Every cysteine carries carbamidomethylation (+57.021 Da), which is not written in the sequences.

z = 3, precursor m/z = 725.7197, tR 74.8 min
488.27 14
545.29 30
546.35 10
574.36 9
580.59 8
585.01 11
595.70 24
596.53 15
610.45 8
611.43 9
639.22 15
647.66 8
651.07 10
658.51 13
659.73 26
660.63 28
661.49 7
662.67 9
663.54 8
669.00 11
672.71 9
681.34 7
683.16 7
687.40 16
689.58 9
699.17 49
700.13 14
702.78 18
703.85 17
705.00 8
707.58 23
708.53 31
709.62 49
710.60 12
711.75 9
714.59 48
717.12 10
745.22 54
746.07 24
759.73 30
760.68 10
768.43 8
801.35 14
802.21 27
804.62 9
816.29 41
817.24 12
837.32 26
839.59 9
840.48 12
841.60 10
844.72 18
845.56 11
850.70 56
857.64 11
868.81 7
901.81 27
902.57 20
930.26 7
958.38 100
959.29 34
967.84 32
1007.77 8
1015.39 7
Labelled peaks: 958.38 y18++ | 745.22 y14++ | 709.62 y13++ | 816.29 b15++ | 545.29 y5+ | 759.73 b14++ | 659.73 y12++ | 595.70 y11++ | 702.78 b13++ | 844.72 b16++ | 687.40 b6+ | 801.35 y15++ | 488.27 y4+ | 658.51 y6+ | 857.64 b8+ | 546.35 y5+ iso1 | 574.36 b5+
Proposed peptide: FILEAIAVQPGDQLLGPESR and a sodium ion in place of a proton (+21.982 Da), position not fixed by the fragments, 90%
Observed mass: 2174.137 Da

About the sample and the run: The specimen is from Mus musculus. Conditions of this sample: run type: fraction series; material: brain; extract: whole proteome, in-gel tryptic digest; fraction: 2. Proteins were subjected to digestion with trypsin. Instrument: LTQ Orbitrap (fragmentation by CID). Fragment tolerance: 0.5 m/z.